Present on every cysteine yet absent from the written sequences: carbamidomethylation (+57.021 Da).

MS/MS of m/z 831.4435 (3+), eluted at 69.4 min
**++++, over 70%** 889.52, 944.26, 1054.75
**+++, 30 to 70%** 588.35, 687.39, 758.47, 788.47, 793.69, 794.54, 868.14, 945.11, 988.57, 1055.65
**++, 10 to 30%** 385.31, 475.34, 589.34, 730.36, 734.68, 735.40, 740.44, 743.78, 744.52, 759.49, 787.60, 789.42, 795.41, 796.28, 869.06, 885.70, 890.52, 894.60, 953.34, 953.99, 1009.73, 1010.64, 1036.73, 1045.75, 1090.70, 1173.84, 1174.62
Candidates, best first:
- VTLAPLYPQFADSTVTTVIEQAK - good
Molecular formula: C114H182N26O36
Theoretical neutral mass: 2491.3210 Da
Error: -4.9 ppm
Cleavages seen: 9 of 22
Organism: Pseudomonas putida
Precursor neutral mass: 2491.309 Da
Annotated peaks:
- 475.34: y4
- 588.35: y5 +I
- 687.39: y6 +V
- 788.47: y7 +T
- 889.52: y8 +T
- 988.57: y9 +V
- 868.14: y16²⁺
- 1054.75: y19²⁺ +PLY
- 385.31: b4
- 758.47: b7 +PLY
- 953.34: b18²⁺
- 1009.73: b19²⁺ +I
- 1173.84: b22²⁺ +EQA
- 1045.75: y19-H2O²⁺
- 740.44: b7-H2O
- 793.69: b15-H2O²⁺
- 894.60: b17-H2O²⁺
- 944.26: b18-H2O²⁺
- 589.34: y5+i
- 759.49: b7+i
- 789.42: y7+i
- 890.52: y8+i

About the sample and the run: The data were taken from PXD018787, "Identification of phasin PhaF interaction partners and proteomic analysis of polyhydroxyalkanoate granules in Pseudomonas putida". Organism(s): Pseudomonas putida KT2440. Sample details: strain: KT2440; material: PHA granules; medium: M63 nitrogen-limited minimal medium with 15 mM sodium octanoate; time: 24 hours; extract: sucrose gradient granule isolation. Digestion of the proteins employed trypsin. Measured on LTQ Orbitrap Velos (CID). The fragment scans are low resolution (about ±0.5 m/z).